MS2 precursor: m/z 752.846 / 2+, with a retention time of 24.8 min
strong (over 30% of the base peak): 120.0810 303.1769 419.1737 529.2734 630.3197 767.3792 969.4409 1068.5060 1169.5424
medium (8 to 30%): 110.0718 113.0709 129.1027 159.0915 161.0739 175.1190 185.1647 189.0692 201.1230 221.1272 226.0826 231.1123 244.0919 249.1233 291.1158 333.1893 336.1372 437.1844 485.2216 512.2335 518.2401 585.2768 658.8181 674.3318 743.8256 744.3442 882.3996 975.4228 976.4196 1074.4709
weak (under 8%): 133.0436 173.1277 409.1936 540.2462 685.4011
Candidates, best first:
1. GMFTVSDHTPEQR [confident]
Formula: C63H97N19O22S
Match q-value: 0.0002
Protein: Pericentrin (PCNT, O95613)
Taxon: Homo sapiens
Measured neutral mass: 1503.677 Da
Residues whose order the peaks leave open: G1-M2, P10-E11
Interpreted peaks:
| m/z | ion |
|---|---|
| 969.4409 | y8 |
| 120.0810 | imm F |
| 529.2734 | y4 |
| 767.3792 | y6 |
| 303.1769 | y2 |
| 630.3197 | y5 |
| 419.1737 | b4-H2O |
| 1169.5424 | y10 |
| 1068.5060 | y9 |
| 189.0692 | b2 |
| 336.1372 | b3 |
| 882.3996 | y7 |
| 161.0739 | a2 |
| 437.1844 | b4 |
| 976.4196 | b9 |
| 175.1190 | y1 |
| 231.1123 | FT-H2O internal |
| 518.2401 | b5-H2O |
| 249.1233 | FT internal |
| 585.2768 | y10++ |
| 221.1272 | FT-CO internal |
| 485.2216 | y8++ |
| 110.0718 | imm H |
| 201.1230 | TV internal |
| 658.8181 | y11++ |
| 173.1277 | TV-CO internal |

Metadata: Derived from Homo sapiens. Digestion of the proteins employed trypsin. Tandem mass spectra were obtained on Q Exactive HF by means of HCD fragmentation.